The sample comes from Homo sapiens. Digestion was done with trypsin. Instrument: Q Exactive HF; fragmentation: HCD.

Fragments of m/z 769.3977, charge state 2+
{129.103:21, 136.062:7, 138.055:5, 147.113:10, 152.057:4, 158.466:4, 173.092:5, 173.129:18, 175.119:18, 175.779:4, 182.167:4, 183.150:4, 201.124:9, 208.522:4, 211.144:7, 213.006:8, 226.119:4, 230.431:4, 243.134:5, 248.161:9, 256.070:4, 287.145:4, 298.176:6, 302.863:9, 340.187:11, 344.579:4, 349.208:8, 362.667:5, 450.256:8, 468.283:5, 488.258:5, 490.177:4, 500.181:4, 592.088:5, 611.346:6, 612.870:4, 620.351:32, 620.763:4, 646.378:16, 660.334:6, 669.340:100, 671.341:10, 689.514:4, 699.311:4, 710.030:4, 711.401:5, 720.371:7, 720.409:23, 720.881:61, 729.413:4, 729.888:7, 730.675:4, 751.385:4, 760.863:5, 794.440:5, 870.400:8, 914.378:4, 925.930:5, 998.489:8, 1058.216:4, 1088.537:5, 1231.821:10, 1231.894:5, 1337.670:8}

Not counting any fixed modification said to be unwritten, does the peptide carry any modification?
Yes, namely phosphorylation on S8.

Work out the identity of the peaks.
147.11 y1, 248.16 y2, 349.21 y3, 450.26 y4, 646.38 y6, 870.40 y8, 998.49 y9, 1337.67 y12, 669.34 y12²⁺, 201.12 b2, 298.18 b3, 1088.54 b10, 129.10 y1-H2O, 620.35 y12-H3PO4²⁺, 660.33 y12-H2O²⁺, 794.44 b8-H3PO4, 173.13 a2, 720.41 precursor-H3PO4²⁺, 183.15 int. LP-CO, 211.14 int. LP, 243.13 int. LE, 340.19 int. PLE, 468.28 int. PLEK

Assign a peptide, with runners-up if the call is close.
SLPLEKGS[Phospho]PVTTTK, probability 99%